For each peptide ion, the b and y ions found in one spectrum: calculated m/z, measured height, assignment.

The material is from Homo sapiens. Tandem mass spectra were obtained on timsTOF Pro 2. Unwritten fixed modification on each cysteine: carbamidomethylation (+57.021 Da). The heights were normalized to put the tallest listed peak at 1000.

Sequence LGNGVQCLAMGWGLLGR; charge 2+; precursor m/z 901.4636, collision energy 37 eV
232.140 <634> [y2]
441.246 <453> [b5]
458.309 <496> [y4]
515.330 <1000> [y5]
569.304 <283> [b6]
701.409 <326> [y6]
729.335 <446> [b7]
758.431 <330> [y7]
842.419 <308> [b8]
889.471 <214> [y8]
913.456 <467> [b9]
960.508 <467> [y9]
1044.496 <620> [b10]
1073.592 <435> [y10]
1101.518 <261> [b11]
1233.623 <246> [y11]
1361.682 <228> [y12]
1457.703 <551> [b14]
1570.787 <196> [b15]

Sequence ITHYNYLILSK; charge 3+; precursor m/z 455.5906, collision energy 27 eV
234.145 <1000> [y2]
347.229 <415> [y3]
352.198 <649> [b3]
460.313 <866> [y4]
515.261 <684> [b4]
573.397 <322> [y5]
629.304 <994> [b5]
736.460 <351> [y6]
792.367 <538> [b6]
905.452 <333> [b7]

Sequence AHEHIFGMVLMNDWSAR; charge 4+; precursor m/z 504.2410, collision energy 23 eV
333.188 <921> [y3]
396.693 <688> [b7++]
462.213 <724> [b8++]
511.747 <570> [b9++]
519.267 <579> [y4]
568.289 <1000> [b10++]
634.294 <364> [y5]
735.357 <487> [b6]
748.337 <588> [y6]
748.345 <237> [b13++]
792.379 <417> [b7]
879.378 <540> [y7]
923.419 <535> [b8]
1022.488 <452> [b9]
1135.572 <540> [b10]

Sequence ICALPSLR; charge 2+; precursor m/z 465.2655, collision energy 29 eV
274.122 <574> [b2]
345.159 <610> [b3]
472.288 <1000> [y4]
585.372 <500> [y5]
656.409 <338> [y6]
816.440 <404> [y7]

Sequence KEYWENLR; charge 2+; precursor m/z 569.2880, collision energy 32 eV
402.246 <758> [y3]
421.208 <417> [b3]
531.289 <571> [y4]
607.287 <99> [b4]
717.368 <1000> [y5]
880.431 <604> [y6]
1009.474 <297> [y7]

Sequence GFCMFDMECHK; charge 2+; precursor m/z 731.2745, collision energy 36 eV
284.172 <771> [y2]
365.128 <426> [b3]
444.202 <527> [y3]
573.245 <318> [y4]
704.285 <432> [y5]
758.264 <547> [b6]
819.312 <912> [y6]
889.304 <189> [b7]
966.381 <1000> [y7]
1018.347 <439> [b8]
1097.421 <432> [y8]
1257.452 <473> [y9]

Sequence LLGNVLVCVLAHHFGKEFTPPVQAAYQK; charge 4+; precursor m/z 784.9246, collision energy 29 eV
438.235 <1000> [y3]
497.308 <674> [b5]
501.274 <877> [y9++]
610.392 <289> [b6]
782.412 <679> [y14++]
807.436 <583> [y7]
904.489 <390> [y8]
1001.541 <353> [y9]
1068.575 <385> [b19++]
1134.600 <465> [y20++]
1214.615 <588> [y21++]

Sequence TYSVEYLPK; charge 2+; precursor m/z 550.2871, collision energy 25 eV
244.166 <395> [y2]
265.118 <288> [b2]
352.150 <203> [b3]
520.313 <202> [y4]
649.356 <184> [y5]
743.325 <188> [b6]
748.424 <170> [y6]
835.456 <1000> [y7]
953.461 <203> [b8]
998.519 <141> [y8]

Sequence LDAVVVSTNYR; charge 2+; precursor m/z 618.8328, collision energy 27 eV
300.155 <339> [b3]
399.224 <557> [b4]
498.292 <500> [b5]
553.273 <609> [y4]
597.361 <512> [b6]
640.305 <834> [y5]
684.393 <198> [b7]
739.373 <1000> [y6]
838.442 <831> [y7]
937.510 <290> [y8]
1008.547 <411> [y9]
1123.574 <331> [y10]

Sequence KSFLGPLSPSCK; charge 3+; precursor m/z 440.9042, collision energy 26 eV
315.684 <1000> [b6++]
394.175 <530> [y3]
491.228 <813> [y4]
533.308 <776> [b5]
578.260 <291> [y5]
630.361 <679> [b6]
691.344 <396> [y6]
788.397 <589> [y7]
958.503 <373> [y9]